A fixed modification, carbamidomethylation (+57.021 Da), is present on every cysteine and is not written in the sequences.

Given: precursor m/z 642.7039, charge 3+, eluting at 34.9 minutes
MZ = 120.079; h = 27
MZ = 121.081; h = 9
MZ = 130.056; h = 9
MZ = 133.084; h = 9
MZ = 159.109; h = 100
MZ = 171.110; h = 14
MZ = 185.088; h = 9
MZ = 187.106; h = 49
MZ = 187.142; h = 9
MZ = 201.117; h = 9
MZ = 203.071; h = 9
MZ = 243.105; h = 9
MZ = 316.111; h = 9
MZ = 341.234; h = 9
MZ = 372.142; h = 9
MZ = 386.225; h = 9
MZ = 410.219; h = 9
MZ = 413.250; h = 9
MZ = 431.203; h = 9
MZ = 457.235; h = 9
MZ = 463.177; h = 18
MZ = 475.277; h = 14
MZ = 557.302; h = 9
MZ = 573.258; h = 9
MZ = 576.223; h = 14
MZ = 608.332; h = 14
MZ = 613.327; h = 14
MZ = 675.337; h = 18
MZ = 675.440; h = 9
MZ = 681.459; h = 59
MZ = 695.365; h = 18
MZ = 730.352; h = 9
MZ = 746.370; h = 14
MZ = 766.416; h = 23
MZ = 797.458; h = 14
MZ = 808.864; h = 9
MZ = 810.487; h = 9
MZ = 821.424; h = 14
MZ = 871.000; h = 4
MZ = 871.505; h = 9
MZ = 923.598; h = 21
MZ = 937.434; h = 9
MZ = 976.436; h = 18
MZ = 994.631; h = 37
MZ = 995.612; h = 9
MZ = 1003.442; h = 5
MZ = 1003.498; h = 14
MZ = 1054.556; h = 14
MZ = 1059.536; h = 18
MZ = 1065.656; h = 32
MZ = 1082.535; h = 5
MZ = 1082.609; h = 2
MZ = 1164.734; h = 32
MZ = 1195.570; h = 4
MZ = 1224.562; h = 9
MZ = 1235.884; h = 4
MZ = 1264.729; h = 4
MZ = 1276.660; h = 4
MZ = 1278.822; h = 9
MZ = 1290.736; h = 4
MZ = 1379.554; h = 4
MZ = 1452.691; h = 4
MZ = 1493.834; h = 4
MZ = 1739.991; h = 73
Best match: SVFDEAIVAALEPPVIKK - 0.90
Modifications: none
Formula: C90H148N20O26
Calculated mass: 1925.0874 Da
Error: +1.3 ppm
Matched intensity: 49%
Cleavages seen: 6 of 17
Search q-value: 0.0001
Precursor neutral mass: 1925.090 Da
Peak labels:
120.079 → immonium F
159.109 → a(2)
187.106 → b(2)
316.111 → internal DEA
341.234 → y(6)^2+
463.177 → internal FDEA
681.459 → y(6)
923.598 → y(8)
994.631 → y(9)
1003.498 → b(10)
1065.656 → y(10)
1164.734 → y(11)
1739.991 → y(16)

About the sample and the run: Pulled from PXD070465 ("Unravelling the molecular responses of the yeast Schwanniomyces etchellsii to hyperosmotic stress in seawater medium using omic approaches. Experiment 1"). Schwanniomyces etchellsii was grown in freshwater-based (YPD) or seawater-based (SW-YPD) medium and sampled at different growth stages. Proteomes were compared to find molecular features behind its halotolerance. The sample: organism: Schwanniomyces etchellsii; strain: CECT 11406; material: yeast cells. Enzymatic digestion was performed using trypsin. Instrument: TripleTOF 6600+.